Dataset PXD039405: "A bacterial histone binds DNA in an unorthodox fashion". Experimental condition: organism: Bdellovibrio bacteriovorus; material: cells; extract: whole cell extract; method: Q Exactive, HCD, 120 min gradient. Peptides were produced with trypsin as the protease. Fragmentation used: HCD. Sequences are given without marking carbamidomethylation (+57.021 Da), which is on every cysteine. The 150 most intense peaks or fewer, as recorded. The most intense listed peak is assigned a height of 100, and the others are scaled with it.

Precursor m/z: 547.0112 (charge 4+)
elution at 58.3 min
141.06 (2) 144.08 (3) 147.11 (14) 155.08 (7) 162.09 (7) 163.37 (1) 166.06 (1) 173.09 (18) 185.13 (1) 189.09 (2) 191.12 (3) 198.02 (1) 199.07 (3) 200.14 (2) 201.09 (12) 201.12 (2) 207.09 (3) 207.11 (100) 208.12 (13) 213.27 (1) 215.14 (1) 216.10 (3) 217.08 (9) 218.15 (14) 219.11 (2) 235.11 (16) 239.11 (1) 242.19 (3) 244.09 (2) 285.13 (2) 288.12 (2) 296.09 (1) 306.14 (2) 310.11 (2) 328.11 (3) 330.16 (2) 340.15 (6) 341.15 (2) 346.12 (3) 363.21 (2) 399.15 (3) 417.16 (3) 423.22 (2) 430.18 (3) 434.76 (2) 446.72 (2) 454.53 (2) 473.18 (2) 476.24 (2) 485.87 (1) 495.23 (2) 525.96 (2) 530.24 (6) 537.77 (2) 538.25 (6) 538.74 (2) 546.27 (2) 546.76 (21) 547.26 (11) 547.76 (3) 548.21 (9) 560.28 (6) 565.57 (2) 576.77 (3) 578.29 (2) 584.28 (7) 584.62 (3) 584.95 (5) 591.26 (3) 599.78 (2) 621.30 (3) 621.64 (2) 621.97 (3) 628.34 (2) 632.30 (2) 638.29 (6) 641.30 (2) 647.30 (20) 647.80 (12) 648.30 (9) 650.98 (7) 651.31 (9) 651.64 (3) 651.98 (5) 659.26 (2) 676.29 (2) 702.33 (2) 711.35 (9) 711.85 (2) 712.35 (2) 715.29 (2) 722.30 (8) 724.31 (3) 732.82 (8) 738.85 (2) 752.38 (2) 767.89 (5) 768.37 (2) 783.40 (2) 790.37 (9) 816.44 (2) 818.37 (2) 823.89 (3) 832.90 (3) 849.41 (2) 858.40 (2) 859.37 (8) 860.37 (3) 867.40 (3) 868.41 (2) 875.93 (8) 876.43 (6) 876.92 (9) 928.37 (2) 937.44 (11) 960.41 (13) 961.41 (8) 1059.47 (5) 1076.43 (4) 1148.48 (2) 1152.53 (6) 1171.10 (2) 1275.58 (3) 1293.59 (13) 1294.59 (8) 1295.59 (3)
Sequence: SFAESEIKPHVTHMDEEAK, 0.99
Mods: none
Monoisotopic mass: 2184.0157 Da
Matched intensity: 65%
Bond coverage: 14 of 18
Organism: Bdellovibrio bacteriovorus
Observed mass: 2184.016 Da
What each peak is:
  147.11 y1
  173.09 AE-28 internal
  189.09 ES-28 internal
  191.12 FA-28 internal
  199.07 ES-18 internal
  200.14 y2-18
  201.09 AE internal
  201.12 y2-17
  207.11 a2
  208.12 a2 13C
  217.08 ES internal
  218.15 y2
  219.11 FA internal
  235.11 b2
  239.11 TH internal
  242.19 IK internal
  288.12 AES internal
  306.14 b3
  328.11 ESE-18 internal
  330.16 y3-17
  346.12 ESE internal
  363.21 KPH internal
  417.16 AESE internal
  430.18 y7^2+
  446.72 b8^2+
  476.24 y4
  530.24 y9^2+
  584.28 y15^3+
  584.62 y15^3+ 13C
  584.95 y15^3+ 13C2
  591.26 y5
  638.29 y11-18^2+
  647.30 y11^2+
  647.80 y11^2+ 13C
  648.30 y11^2+ 13C2
  650.98 y17^3+
  651.31 y17^3+ 13C
  711.35 y12^2+
  711.85 y12^2+ 13C
  712.35 y12^2+ 13C2
  722.30 y6
  767.89 y13^2+
  823.89 y14-17^2+
  859.37 y7
  860.37 y7 13C
  867.40 y15-17^2+
  875.93 y15^2+
  876.43 y15^2+ 13C
  960.41 y8
  961.41 y8 13C
  1059.47 y9
  1275.58 y11-18
  1293.59 y11
  1294.59 y11 13C
  1295.59 y11 13C2